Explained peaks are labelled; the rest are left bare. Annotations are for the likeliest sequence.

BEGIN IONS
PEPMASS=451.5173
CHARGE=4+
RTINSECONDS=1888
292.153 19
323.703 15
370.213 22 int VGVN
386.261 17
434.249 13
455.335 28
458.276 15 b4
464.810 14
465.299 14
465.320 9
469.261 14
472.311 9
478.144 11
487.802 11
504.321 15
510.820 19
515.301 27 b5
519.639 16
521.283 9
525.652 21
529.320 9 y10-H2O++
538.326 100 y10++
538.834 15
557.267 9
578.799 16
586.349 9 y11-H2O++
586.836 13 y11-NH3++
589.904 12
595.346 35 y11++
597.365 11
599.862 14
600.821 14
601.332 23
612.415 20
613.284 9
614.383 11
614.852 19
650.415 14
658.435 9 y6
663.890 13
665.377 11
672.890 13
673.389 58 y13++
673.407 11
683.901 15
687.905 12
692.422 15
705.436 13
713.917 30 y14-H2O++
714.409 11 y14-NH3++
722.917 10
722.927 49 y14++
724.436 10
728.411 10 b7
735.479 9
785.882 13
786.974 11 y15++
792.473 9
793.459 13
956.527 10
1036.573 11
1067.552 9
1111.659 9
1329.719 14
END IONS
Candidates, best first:
1. MVKVGVNGFGRIGRLVT	0.90
PTMs: none
Elemental formula: C80H139N25O20S
Calculated mass: 1802.0349 Da
Bond coverage: 7 of 16
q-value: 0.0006
Order not shown by the fragments: M1-V2, G8-R11, I12-T17

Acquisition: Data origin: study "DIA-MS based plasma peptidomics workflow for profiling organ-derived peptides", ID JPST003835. The sample was obtained from Mus musculus. Conditions of this sample: material: liver; extract: endogenous peptide extract. Protease: none. Measured on timsTOF HT.